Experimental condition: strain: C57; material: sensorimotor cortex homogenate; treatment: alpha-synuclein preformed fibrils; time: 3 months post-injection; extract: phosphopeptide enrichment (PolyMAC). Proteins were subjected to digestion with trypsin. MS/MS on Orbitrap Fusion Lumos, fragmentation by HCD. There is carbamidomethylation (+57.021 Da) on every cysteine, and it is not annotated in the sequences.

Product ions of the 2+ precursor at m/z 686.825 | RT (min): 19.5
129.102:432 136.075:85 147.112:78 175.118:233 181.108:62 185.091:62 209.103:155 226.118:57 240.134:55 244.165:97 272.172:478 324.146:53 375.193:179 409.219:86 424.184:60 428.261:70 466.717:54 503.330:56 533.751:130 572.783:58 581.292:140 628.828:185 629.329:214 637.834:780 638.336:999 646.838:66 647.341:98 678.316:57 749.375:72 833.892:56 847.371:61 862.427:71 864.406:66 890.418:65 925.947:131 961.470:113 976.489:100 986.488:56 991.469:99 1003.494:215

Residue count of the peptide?
11 residues in total.

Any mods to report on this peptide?
Yes. Present: phosphorylation on S9.

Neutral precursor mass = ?
By the relation M = (m/z − 1.00728) × 2, M is 1371.635 Da.

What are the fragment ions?
m/z 175.118: y1 +R
m/z 272.172: y2 +P
m/z 847.371: y6
m/z 424.184: y6++
m/z 749.375: y6-H3PO4
m/z 375.193: y6-H3PO4++
m/z 864.406: y7-H3PO4
m/z 581.292: y10-H3PO4++
m/z 1003.494: b9-H3PO4
m/z 637.834: precursor-H3PO4++
m/z 678.316: precursor-NH3++
m/z 638.336: precursor-H3PO4++ M+1

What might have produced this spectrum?
LPSLDHRDS[Phospho]PR (secure)